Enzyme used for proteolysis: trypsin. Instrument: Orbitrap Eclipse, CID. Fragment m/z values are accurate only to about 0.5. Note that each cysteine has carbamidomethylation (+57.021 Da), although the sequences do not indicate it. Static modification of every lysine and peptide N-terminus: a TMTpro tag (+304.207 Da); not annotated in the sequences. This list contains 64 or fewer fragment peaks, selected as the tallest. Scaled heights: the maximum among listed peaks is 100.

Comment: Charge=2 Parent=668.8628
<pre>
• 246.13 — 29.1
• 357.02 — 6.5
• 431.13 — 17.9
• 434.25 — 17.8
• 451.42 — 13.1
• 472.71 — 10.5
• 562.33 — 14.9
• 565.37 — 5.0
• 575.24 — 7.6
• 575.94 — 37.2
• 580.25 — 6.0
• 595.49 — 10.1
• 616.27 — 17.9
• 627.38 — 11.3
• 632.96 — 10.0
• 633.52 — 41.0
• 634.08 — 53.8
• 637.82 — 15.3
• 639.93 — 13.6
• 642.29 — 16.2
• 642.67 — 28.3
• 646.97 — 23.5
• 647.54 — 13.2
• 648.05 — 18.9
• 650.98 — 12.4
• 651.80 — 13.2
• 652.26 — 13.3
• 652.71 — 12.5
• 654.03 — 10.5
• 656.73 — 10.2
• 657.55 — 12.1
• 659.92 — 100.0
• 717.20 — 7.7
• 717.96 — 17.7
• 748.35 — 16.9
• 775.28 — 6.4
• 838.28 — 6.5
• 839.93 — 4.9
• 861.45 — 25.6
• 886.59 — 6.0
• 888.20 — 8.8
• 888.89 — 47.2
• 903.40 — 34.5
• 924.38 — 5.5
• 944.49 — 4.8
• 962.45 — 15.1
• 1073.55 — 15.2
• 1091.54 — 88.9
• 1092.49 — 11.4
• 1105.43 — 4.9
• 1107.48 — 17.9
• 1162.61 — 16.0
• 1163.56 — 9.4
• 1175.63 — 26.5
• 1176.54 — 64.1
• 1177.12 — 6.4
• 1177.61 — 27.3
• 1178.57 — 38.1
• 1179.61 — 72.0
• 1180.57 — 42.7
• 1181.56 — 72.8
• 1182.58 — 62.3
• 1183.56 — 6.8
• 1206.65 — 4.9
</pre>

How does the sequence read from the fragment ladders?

Precursor (2+) at m/z 668.8628: neutral mass 1335.711 Da.

The y ladder begins at 19.018 (water plus a proton) and is read from the C-terminus:
y2 246.13: +227.11 = a gap, perhaps A + R, or L/I + N, or Q + V
y? 775.28: +529.15 = a gap, perhaps K(+304.21) + P
y? 903.40: +128.12 = Q
Intact peptide (MH+) less the final y ion: 433.32 = E with the terminal +304.21

b ladder as read from the N-terminus, with a proton (1.007) as the base:
b1 434.25: +433.24 = E with the terminal +304.21
b2 562.33: +128.08 = Q
b3 748.35: +186.02 = W
b4 861.45: +113.10 = L/I
b5 962.45: +101.00 = T
b6 1091.54: +129.09 = E
b7 1162.61: +71.07 = A
Remainder from the last b ion to MH+ minus water: 156.10 = R

This spectrum was matched to EQWLTEAR, which has a computed mass of 1335.711 Da. The steps do not tell L from I, so the letters chosen there are not shown by the ladders.

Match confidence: very high
Fragment ions: 659.92 = p-H2O(2+), 1091.54 = b6, 903.40 = y7, 246.13 = y2, 861.45 = b4, 434.25 = b1, 748.35 = b3, 1162.61 = b7, 1073.55 = b6-H2O, 962.45 = b5, 562.33 = b2, 1092.49 = b6 isotope, 1163.56 = b7 isotope, 357.02 = y3-H2O, 775.28 = y6, 944.49 = b5-H2O